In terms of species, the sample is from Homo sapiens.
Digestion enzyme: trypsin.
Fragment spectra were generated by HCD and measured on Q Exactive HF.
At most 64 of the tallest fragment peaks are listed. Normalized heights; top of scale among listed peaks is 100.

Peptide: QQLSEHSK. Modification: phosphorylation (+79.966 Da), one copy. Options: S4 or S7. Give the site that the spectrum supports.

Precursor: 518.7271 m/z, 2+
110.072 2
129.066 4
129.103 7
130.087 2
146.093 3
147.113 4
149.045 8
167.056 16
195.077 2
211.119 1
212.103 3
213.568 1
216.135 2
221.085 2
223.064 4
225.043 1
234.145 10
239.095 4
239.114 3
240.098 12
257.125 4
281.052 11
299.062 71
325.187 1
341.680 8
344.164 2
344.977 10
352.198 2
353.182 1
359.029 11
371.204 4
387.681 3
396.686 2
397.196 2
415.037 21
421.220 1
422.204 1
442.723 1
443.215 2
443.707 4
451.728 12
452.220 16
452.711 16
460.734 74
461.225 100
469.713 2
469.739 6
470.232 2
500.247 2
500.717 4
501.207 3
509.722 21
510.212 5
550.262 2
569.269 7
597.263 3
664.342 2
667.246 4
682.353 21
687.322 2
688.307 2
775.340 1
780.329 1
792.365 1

Checked against y2 at 234.145, y3 at 371.204 and y4 at 500.247: S4 fits, no fit for S7. Site assignment: S4 (QQLS[+79.9663]EHSK).

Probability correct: 0.99
Marked peaks:
110.072 → immonium H
129.103 → y1-H2O
130.087 → y1-NH3
147.113 → y1
216.135 → y2-H2O
234.145 → y2
239.114 → b2-H2O
240.098 → b2-NH3
257.125 → b2
341.680 → y6-H3PO4^2
352.198 → b3-H2O
353.182 → b3-NH3
371.204 → y3
396.686 → b7-H3PO4^2
469.739 → p-H3PO4^2
500.247 → y4
509.722 → p-H2O^2
510.212 → p-NH3^2
569.269 → y5-H3PO4
667.246 → y5
682.353 → y6-H3PO4
780.329 → y6
792.365 → b7-H3PO4